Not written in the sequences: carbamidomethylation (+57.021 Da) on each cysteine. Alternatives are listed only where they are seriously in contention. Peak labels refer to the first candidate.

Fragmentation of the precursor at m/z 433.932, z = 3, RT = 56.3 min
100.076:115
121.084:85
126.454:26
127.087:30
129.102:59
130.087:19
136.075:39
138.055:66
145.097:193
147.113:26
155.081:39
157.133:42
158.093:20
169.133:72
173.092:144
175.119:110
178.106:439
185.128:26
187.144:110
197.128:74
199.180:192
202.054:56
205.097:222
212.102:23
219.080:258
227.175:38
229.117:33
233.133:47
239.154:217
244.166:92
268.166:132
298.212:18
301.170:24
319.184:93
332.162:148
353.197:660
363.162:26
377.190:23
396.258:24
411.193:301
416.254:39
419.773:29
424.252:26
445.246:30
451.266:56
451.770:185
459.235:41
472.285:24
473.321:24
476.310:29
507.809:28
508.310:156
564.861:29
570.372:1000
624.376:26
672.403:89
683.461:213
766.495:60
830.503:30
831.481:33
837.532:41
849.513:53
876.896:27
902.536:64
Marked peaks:
mz,ion
145.097,a2
155.081,b2-H2O
158.093,y1-NH3
173.092,b2
175.119,y1
268.166,b3-H2O
298.212,int LLA
332.162,int LAM(ox)
396.258,int PGLK
445.246,int LLAM(ox)
451.266,y8++
473.321,y4
507.809,y9++
570.372,y5
683.461,y6
766.495,y7-CH4SO
830.503,y7
837.532,y8-CH4SO
Peptide: ATLLAM(ox)IPGLKR [99%]
Modified residues: oxidation on M6
Molecular formula: C58H106N16O15S
Theoretical neutral mass: 1298.7744 Da
Matched intensity: 35%
Bond coverage: 8 of 11
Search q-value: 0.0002
Neutral mass: 1298.774 Da

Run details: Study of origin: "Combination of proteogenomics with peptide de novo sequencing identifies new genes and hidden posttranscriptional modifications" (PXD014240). Sample origin: Sordaria macrospora. Sample conditions: strain: R19027 (wild type); genotype: wild type; genome: PRJNA391581; material: mycelium; time: 7 days; medium: BMM liquid medium; method: trypsin digestion, pH 8. Proteins were subjected to digestion with trypsin.